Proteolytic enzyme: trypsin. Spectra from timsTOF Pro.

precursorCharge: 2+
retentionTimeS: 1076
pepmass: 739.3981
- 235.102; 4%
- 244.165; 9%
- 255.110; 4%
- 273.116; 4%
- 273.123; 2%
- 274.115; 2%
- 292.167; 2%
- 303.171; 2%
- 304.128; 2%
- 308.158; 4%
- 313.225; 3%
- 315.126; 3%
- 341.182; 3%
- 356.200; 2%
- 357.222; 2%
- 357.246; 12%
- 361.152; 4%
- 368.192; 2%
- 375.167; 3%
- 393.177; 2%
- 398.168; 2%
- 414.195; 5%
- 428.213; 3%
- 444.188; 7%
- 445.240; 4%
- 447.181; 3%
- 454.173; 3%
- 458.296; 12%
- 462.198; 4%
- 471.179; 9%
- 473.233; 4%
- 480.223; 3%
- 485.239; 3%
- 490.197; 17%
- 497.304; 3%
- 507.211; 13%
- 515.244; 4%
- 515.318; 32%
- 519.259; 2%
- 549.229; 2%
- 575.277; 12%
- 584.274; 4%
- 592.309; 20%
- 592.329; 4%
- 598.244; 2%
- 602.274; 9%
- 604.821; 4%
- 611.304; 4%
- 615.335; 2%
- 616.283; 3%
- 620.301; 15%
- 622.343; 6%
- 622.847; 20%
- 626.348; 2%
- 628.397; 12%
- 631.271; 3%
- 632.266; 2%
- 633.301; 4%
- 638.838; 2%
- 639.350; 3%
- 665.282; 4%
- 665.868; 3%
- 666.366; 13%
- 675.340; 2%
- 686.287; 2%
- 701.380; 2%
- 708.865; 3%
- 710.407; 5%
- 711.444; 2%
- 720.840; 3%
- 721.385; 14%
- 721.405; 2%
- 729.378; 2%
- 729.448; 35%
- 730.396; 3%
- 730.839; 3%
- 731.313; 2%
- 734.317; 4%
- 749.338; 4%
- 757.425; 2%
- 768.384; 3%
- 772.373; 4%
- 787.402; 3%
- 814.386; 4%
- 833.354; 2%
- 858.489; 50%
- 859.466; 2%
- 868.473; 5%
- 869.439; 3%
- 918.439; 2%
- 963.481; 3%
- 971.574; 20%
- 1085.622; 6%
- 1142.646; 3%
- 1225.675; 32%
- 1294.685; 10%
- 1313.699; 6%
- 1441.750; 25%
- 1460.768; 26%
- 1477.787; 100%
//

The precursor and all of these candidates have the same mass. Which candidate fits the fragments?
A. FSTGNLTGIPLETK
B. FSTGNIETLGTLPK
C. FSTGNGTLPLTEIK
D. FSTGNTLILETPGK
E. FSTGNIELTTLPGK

The answer is FSTGNIETLGTLPK, option B. b and y ions with a match: 9 for A, 17 for B, 8 for C, 7 for D and 13 for E.

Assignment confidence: confident
Fragment ions:
  244.165 y2
  308.158 a3
  357.246 y3
  375.167 b4-H2O
  393.177 b4
  414.195 int. GNIE
  458.296 y4
  490.197 b5-NH3
  497.304 y5-H2O
  507.211 b5
  515.318 y5
  592.309 a6
  620.301 b6
  622.343 y12²⁺
  628.397 y6
  665.868 y13²⁺
  711.444 y7-H2O
  729.448 y7
  730.396 prec-H2O²⁺
  749.338 b7
  833.354 b8-NH3
  858.489 y8
  963.481 b9
  971.574 y9
  1085.622 y10
  1142.646 y11
  1225.675 y12-H2O
  1313.699 b13-H2O
  1477.787 prec